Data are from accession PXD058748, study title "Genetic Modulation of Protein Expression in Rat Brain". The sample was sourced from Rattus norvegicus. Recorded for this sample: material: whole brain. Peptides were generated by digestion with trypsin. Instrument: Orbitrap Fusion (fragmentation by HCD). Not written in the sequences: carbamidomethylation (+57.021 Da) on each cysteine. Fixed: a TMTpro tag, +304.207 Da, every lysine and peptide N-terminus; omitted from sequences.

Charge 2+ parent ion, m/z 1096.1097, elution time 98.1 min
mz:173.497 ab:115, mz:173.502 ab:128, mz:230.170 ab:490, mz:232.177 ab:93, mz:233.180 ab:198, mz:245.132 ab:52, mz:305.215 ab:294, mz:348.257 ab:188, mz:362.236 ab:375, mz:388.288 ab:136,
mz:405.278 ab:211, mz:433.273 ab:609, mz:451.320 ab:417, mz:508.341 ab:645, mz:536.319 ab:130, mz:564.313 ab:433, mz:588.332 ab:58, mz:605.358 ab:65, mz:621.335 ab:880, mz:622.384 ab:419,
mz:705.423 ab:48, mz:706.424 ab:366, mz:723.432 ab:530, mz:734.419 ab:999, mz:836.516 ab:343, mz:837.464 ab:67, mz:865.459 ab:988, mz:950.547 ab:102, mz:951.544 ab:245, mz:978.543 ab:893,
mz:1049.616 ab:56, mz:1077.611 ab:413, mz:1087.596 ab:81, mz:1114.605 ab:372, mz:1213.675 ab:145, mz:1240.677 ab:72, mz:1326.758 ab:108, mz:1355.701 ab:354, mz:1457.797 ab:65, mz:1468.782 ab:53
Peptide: GAMGIMLVYDITNGK, high
Monoisotopic mass: 2190.2038 Da
Precursor error: +0.5 ppm
Backbone bonds with an ion: 14 of 14
Observed mass: 2190.205 Da
Assignments:
245.132 → internal-IM
305.215 → whole tag
362.236 → b1
405.278 → a2
433.273 → b2
451.320 → y1
508.341 → y2
536.319 → a3
564.313 → b3
605.358 → y3-NH3
621.335 → b4
622.384 → y3
705.423 → y4-H2O
706.424 → a5
723.432 → y4
734.419 → b5
836.516 → y5
837.464 → a6
865.459 → b6
950.547 → a7
951.544 → y6
978.543 → b7
1049.616 → a8
1077.611 → b8
1087.596 → p-NH3^2+
1114.605 → y7
1213.675 → y8
1240.677 → b9
1326.758 → y9
1355.701 → b10
1457.797 → y10
1468.782 → b11